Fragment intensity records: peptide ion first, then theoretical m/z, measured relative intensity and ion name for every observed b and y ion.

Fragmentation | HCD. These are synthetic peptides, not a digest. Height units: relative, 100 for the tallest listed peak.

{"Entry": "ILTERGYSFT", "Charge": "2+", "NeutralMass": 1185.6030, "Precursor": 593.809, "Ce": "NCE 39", "mzs": [120.0655, 227.1754, 267.1339, 328.2231, 457.2657, 517.2293, 613.3668, 670.3882, 730.3519, 833.4516, 859.3945, 920.4836, 960.4421, 1067.5520, 1073.5262], "intensities": [57, 32, 20, 4, 1, 1, 10, 7, 10, 9, 23, 26, 100, 4, 31], "ion": ["y1", "b2", "y2", "b3", "b4", "y4", "b5", "b6", "y6", "b7", "y7", "b8", "y8", "b9", "y9"]}

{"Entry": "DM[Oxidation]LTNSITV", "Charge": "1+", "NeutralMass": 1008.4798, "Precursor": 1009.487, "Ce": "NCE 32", "mzs": [219.1339, 263.0696, 376.1537, 477.2014, 591.2443, 678.2763, 791.3604, 892.4081], "intensities": [7, 100, 47, 42, 9, 26, 3, 2], "ion": ["y2", "b2", "b3", "b4", "b5", "b6", "b7", "b8"]}

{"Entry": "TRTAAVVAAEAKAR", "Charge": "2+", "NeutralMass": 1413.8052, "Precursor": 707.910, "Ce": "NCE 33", "mzs": [175.1190, 246.1561, 258.1561, 445.2881, 620.8541, 657.3860, 716.4050, 815.4734, 841.4890, 914.5418, 970.5316, 985.5789, 1041.5687, 1056.6160, 1157.6637, 1169.6637, 1240.7008], "intensities": [100, 14, 30, 78, 21, 15, 40, 45, 11, 34, 67, 33, 25, 32, 55, 14, 27], "ion": ["y1", "y2", "b2", "y4", "b13++", "y13++", "y7", "y8", "b9", "y9", "b10", "y10", "b11", "y11", "y12", "b12", "b13"]}

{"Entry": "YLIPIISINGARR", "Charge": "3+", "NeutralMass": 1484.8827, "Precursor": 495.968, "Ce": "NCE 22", "mzs": [175.1190, 277.1547, 387.2225, 390.2387, 443.7645, 500.3065, 548.8329, 605.3749, 661.9170], "intensities": [1, 31, 1, 7, 1, 1, 100, 42, 7], "ion": ["y1", "b2", "y7++", "b3", "y8++", "y9++", "y10++", "y11++", "y12++"]}

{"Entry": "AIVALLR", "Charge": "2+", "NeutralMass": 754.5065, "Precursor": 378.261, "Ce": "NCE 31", "mzs": [175.1190, 185.1284, 284.1969, 286.2000, 288.2030, 355.2340, 401.2871, 472.3242, 571.3926, 684.4767], "intensities": [18, 29, 11, 1, 5, 1, 14, 50, 100, 1], "ion": ["y1", "b2", "b3", "y5++", "y2", "b4", "y3", "y4", "y5", "y6"]}

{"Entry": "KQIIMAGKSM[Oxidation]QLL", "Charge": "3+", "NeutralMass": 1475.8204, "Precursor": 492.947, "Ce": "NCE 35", "mzs": [132.1019, 245.1860, 257.1608, 307.6884, 343.2069, 370.2449, 432.2364, 479.2811, 483.3289, 552.7988, 607.3120, 614.3694, 616.8281, 673.3702, 685.4066, 742.4280, 792.4284, 870.5229], "intensities": [85, 16, 19, 2, 4, 56, 7, 4, 100, 18, 2, 40, 14, 5, 14, 6, 3, 2], "ion": ["y1", "y2", "b2", "b5++", "b6++", "b3", "y8++", "b9++", "b4", "b10++", "y5", "b5", "b11++", "b12++", "b6", "b7", "y7", "b8"]}

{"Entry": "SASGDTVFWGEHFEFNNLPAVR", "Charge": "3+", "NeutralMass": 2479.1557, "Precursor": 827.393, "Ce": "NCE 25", "mzs": [159.0764, 175.1190, 246.1084, 442.2773, 519.2045, 555.3613, 618.2729, 669.4042, 672.3464, 736.8677, 765.3784, 783.4471, 858.4181, 930.5156, 931.9523, 981.4865, 1032.0104, 1089.5238, 1118.0345, 1161.5505], "intensities": [38, 17, 13, 42, 10, 11, 9, 9, 6, 8, 36, 7, 52, 15, 100, 40, 29, 22, 41, 62], "ion": ["b2", "y1", "b3", "y4", "b6", "y5", "b7", "y6", "y11++", "y12++", "y13++", "y7", "y14++", "y8", "y15++", "y16++", "y17++", "y18++", "y19++", "y20++"]}

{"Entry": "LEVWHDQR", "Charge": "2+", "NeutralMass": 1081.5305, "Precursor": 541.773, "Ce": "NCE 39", "mzs": [175.1190, 243.1339, 278.1353, 303.1775, 342.2024, 371.1750, 418.2045, 420.7092, 485.2305, 528.2817, 555.2634, 741.3427, 780.3675, 840.4111, 969.4537], "intensities": [26, 100, 40, 88, 6, 17, 34, 4, 1, 2, 75, 58, 1, 33, 9], "ion": ["y1", "b2", "y4++", "y2", "b3", "y5++", "y3", "y6++", "y7++", "b4", "y4", "y5", "b6", "y6", "y7"]}

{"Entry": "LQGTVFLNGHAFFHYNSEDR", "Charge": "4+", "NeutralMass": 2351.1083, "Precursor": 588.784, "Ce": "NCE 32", "mzs": [175.1190, 242.1499, 290.1459, 299.1714, 400.2191, 419.1885, 460.6965, 493.8849, 506.2205, 531.8992, 569.5939, 607.7649, 618.6166, 620.2634, 643.2834, 651.6395, 704.3292, 711.8129, 740.3237, 759.4399, 783.3268, 797.3451, 853.8871, 920.3857, 927.4213, 976.9556, 1067.4541, 1214.5225, 1285.5596], "intensities": [97, 64, 30, 7, 9, 52, 25, 9, 23, 6, 20, 16, 60, 55, 26, 10, 14, 32, 45, 6, 69, 100, 96, 32, 94, 22, 20, 16, 15], "ion": ["y1", "b2", "y2", "b3", "b4", "y3", "y7++", "y12+++", "y4", "y13+++", "y14+++", "y9++", "y15+++", "y5", "y10++", "y16+++", "y18+++", "y11++", "y12++", "b7", "y6", "y13++", "y14++", "y7", "y15++", "y16++", "y8", "y9", "y10"]}

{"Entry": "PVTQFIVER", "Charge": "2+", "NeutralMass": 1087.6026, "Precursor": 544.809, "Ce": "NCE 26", "mzs": [175.1190, 197.1284, 298.1761, 304.1616, 396.2242, 403.2299, 426.2347, 446.7480, 496.2822, 516.3140, 573.3031, 663.3824, 686.3872, 785.4556, 791.4410, 892.4887, 914.4982, 991.5571], "intensities": [5, 40, 12, 4, 1, 8, 6, 4, 1, 13, 5, 26, 2, 1, 18, 100, 1, 13], "ion": ["y1", "b2", "b3", "y2", "y6++", "y3", "b4", "y7++", "y8++", "y4", "b5", "y5", "b6", "b7", "y6", "y7", "b8", "y8"]}

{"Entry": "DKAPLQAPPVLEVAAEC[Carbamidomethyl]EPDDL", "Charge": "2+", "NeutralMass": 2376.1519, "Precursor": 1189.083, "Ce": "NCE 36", "mzs": [132.1019, 244.1292, 247.1288, 315.1663, 362.1558, 412.2191, 459.2086, 525.3031, 565.8320, 588.2512, 630.3533, 653.3617, 679.8876, 715.4061, 724.3988, 748.2818, 750.9247, 815.4460, 821.4516, 877.3244, 918.5043, 948.3615, 1017.5728, 1130.6569, 1259.6995, 1358.7678, 1429.8049], "intensities": [2, 4, 5, 7, 5, 2, 100, 3, 2, 4, 7, 8, 3, 4, 28, 4, 2, 1, 3, 1, 1, 1, 5, 3, 3, 2, 1], "ion": ["y1", "b2", "y2", "b3", "y3", "b4", "y4", "b5", "b11++", "y5", "b12++", "b6", "b13++", "b14++", "b7", "y6", "b15++", "b16++", "b8", "y7", "b9", "y8", "b10", "b11", "b12", "b13", "b14"]}

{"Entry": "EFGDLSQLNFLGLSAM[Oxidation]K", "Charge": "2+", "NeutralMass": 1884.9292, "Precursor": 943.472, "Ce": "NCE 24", "mzs": [147.1128, 277.1183, 294.1482, 365.1853, 449.1667, 452.2173, 562.2507, 565.3014, 619.3341, 622.3229, 649.2828, 662.8501, 719.3922, 735.4069, 777.3414, 805.4163, 878.9506, 882.4753, 890.4254, 996.5182, 1004.4683, 1109.6023, 1151.5367, 1237.6609, 1264.6208, 1321.6423, 1324.6930, 1434.7263, 1437.7770, 1521.7584, 1552.8040, 1592.7955, 1609.8254], "intensities": [7, 8, 15, 18, 18, 81, 21, 12, 3, 85, 8, 6, 3, 39, 15, 13, 6, 37, 18, 94, 9, 70, 11, 42, 12, 5, 100, 8, 18, 3, 4, 2, 14], "ion": ["y1", "b2", "y2", "y3", "b4", "y4", "b5", "y5", "y11++", "y6", "b6", "y12++", "y13++", "y7", "b7", "y15++", "y16++", "y8", "b8", "y9", "b9", "y10", "b10", "y11", "b11", "b12", "y12", "b13", "y13", "b14", "y14", "b15", "y15"]}